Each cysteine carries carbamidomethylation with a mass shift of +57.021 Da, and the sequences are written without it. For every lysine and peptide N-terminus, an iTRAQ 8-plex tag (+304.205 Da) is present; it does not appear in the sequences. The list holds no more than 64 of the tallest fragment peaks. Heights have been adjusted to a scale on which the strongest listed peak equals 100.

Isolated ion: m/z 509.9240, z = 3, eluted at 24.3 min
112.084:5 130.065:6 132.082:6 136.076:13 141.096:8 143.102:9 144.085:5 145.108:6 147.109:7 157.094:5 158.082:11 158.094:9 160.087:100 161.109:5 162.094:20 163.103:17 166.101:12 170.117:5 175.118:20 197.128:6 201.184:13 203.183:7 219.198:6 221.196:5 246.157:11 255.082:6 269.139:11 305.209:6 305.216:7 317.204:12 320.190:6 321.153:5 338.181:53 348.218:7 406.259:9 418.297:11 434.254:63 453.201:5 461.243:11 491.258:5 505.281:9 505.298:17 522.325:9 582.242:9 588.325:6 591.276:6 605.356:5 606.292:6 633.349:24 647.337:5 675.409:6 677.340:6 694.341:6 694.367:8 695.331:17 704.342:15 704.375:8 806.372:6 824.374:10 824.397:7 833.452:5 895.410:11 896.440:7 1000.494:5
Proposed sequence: EAQAELEDYR (prob. 0.99)
Modifications: only the fixed ones; Precursor mass error: -1.2 ppm; Matched intensity: 38%; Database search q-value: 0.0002; From protein: Ankycorbin (Rai14, Q9EP71); Taxon: Mus musculus
Peak assignments:
136.076 imm Y
158.094 y1-NH3
175.118 y1
305.209 tag ion
321.153 y2-NH3
338.181 y2
406.259 a1
434.254 b1
453.201 y3
505.281 b2
582.242 y4
605.356 a3
633.349 b3
695.331 y5
704.375 b4
806.372 y6-H2O
824.374 y6
895.410 y7

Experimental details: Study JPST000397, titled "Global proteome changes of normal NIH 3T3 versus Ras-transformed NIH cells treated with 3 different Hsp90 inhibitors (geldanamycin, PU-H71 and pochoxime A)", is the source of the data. Derived from Mus musculus. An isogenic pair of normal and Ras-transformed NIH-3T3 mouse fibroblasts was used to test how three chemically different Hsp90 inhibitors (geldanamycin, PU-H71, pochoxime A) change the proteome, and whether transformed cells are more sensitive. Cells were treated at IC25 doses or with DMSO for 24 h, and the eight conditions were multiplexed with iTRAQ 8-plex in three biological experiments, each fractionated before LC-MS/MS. Recorded for this sample: material: cultured fibroblast cells; time: 24 h treatment; medium: DMEM with 10% fetal bovine serum; mixed in run: normal NIH-3T3 and Ras-transformed NIH-3T3 cells treated with vehicle (DMSO), geldanamycin, PU-H71 or pochoxime A. Protein cleavage by trypsin. Measured on TripleTOF 5600.